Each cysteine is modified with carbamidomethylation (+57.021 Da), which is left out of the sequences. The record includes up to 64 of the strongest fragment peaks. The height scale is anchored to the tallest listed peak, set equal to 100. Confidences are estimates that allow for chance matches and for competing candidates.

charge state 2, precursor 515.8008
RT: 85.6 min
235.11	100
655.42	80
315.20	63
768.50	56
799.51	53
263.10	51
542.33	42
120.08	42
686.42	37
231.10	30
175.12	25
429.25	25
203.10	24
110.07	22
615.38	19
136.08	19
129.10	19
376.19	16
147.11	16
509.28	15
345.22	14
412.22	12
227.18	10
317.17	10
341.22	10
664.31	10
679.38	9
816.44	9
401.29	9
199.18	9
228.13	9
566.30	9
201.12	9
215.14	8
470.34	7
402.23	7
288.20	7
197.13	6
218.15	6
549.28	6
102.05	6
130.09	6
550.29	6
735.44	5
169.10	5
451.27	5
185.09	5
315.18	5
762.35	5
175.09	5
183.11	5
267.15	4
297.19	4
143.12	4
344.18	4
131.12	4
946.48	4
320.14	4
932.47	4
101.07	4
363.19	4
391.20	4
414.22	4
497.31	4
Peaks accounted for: 147.11 is y1, 218.15 is y2, 315.20 is y3, 429.25 is y4, 542.33 is y5, 655.42 is y6, 768.50 is y7, 263.10 is b2, 376.19 is b3, 129.10 is y1-H2O, 130.09 is y1-NH3, 201.12 is y2-NH3, 297.19 is y3-H2O, 412.22 is y4-NH3, 235.11 is a2, 169.10 is internal-PA, 199.18 is internal-IL-CO, 227.18 is internal-IL, 228.13 is internal-LN, 341.22 is internal-LLN, 120.08 is imm F
Top candidate: DFILLNPAK (99%)
Mods: none; Mass error: +1.1 ppm; Backbone bonds with an ion: 7 of 8; Measured neutral mass: 1029.587 Da; Stretches of unproven order: D1-F2
Another precursor seems to contribute: LQEITHIYLEHLDIYR [z=4] - 175.12 is y1, 451.27 is y3, 566.30 is y4, 679.38 is y5, 816.44 is y6

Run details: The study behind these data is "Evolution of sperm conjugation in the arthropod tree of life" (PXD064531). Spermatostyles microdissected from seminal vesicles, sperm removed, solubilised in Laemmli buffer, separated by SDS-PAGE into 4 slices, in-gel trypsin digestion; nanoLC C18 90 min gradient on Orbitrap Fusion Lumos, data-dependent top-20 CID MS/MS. Sample details: organism: Cuerna striata; material: spermatostyles (pooled from several males); extract: SDS-PAGE gel slice, in-gel tryptic digest; fraction: gel slice 2. Digestion enzyme: trypsin. Measured on Orbitrap Fusion Lumos.